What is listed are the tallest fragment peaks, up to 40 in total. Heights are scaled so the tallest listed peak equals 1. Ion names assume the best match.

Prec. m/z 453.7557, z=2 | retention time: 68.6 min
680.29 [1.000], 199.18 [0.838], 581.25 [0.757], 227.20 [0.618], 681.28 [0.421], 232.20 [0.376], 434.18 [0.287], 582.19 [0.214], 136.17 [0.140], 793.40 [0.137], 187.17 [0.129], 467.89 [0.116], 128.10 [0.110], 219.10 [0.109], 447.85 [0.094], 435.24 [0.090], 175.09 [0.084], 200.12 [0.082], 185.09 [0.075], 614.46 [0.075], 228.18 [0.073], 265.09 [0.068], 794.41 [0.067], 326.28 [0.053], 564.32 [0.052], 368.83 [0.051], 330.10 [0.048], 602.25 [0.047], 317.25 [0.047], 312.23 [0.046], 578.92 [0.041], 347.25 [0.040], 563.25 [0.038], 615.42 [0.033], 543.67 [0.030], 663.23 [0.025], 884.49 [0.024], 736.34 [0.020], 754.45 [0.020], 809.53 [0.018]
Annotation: 680.29 y6, 199.18 a2, 581.25 y5, 227.20 b2, 681.28 y6 iso1, 232.20 y2, 434.18 y4, 582.19 y5 iso1, 793.40 y7, 435.24 y4 iso1, 175.09 y1, 794.41 y7 iso1, 326.28 b3, 564.32 y5-NH3, 330.10 y3-NH3, 347.25 y3, 563.25 y5-H2O, 663.23 y6-NH3
Sequence: LLVFSDGR, 99%
PTMs: none; Chemical formula: C41H67N11O12; Theoretical neutral mass: 905.4971 Da; Share of listed intensity explained: 78%; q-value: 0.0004; Source protein: Collagen alpha-1(VI) chain (col6a1, A0AB32U3A8); Location: 954-961; Precursor neutral mass: 905.497 Da

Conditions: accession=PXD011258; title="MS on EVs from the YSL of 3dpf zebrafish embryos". Organism of origin: Danio rerio. Sample conditions: material: extracellular vesicles. The sample was digested using trypsin. The instrument was LTQ Orbitrap, and the fragmentation method was HCD. The fragment scans are low resolution (about ±0.5 m/z).